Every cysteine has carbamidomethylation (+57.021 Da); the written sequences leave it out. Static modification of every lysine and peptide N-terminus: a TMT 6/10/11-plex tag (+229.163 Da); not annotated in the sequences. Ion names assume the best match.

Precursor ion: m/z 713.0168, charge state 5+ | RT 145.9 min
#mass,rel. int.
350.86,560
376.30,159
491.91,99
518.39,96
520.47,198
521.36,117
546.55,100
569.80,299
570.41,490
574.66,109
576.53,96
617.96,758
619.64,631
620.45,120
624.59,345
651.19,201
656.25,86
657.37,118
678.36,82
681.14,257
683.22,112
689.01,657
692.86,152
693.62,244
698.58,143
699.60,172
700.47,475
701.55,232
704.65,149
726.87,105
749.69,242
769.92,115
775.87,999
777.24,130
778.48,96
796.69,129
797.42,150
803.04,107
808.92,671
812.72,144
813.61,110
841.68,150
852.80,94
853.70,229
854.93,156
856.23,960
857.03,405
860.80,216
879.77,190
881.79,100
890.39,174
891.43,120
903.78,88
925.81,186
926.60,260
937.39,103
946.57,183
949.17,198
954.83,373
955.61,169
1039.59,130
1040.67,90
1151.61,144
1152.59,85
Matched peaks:
  376.30 y1 +K
  700.47 y4 +PNI
  350.86 y4^2
  926.60 y6 +PE
  699.60 y8^2 +KN
  689.01 y14^3
  775.87 y16^3 +FL
  808.92 y17^3 +V
  570.41 b3 +NLI
  657.37 b4 +S
  1039.59 b8
  619.64 b10^2 +VV
  856.23 b14^2
  701.55 y4 isotope
Top candidate: NLISPDLGVVFLNVPENLKNPEPNIK
Posterior probability: 99%
Modifications: only the fixed ones
Molecular formula: C155[13C]12H273N36[15N]3O45
Calculated mass: 3560.0586 Da
Bond coverage: 11 of 25
Source protein: Microtubule-associated protein 1B (MAP1B, P46821)
Organism: Homo sapiens
Order not shown by the fragments: N1-I3, P5-G8, F11-L12, N13-V14, P15-L18, K19-N20, P21-E22, P23-I25

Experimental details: This one is from Homo sapiens. The protease here was trypsin. Spectra were recorded on Orbitrap Fusion Lumos using CID fragmentation. Expect fragment mass errors of up to 0.5 m/z.